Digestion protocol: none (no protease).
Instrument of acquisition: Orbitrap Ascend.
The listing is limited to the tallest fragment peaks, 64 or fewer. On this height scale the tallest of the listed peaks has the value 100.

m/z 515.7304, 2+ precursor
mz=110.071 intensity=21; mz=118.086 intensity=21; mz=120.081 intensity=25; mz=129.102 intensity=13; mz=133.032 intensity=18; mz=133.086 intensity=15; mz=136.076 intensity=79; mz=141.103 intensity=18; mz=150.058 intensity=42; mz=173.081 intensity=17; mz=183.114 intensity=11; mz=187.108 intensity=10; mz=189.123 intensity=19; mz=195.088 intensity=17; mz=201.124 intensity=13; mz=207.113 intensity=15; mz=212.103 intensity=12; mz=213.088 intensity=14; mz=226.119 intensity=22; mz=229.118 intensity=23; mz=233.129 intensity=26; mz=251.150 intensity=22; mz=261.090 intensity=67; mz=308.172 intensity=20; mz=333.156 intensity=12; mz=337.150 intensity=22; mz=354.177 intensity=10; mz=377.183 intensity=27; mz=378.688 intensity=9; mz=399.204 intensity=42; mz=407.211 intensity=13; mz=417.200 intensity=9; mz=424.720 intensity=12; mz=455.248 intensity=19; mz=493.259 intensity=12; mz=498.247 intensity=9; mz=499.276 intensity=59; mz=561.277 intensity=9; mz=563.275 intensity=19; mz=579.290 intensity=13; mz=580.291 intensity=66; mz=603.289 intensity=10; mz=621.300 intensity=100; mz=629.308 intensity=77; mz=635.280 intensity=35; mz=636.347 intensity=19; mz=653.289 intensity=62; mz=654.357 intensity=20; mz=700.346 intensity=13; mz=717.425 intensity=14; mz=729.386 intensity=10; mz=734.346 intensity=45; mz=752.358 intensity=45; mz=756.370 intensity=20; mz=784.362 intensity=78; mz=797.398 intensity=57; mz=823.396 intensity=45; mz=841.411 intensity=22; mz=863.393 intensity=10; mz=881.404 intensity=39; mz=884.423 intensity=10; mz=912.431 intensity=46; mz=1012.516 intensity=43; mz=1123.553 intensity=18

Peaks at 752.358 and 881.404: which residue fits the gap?
A residue mass of 129.043, that of glutamate (E), matches the observed gap of 129.046.

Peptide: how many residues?
The peptide is 9 residues long.

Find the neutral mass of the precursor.
1029.446 Da, obtained as 2 × (m/z − 1.00728).

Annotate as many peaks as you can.
150.06: y1 +M, 195.09: b2 +GH, 308.17: b3 +I, 653.29: b6 +EDT, 752.36: b7 +V, 881.40: b8 +E, 261.09: y2-H2O, 635.28: b6-H2O, 734.35: b7-H2O, 863.39: b8-H2O, 110.07: immonium H

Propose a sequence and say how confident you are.
GHIEDTVEM (99%)

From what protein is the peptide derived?
Son of sevenless homolog 1 (SOS1, Q07889), residues 261 to 269.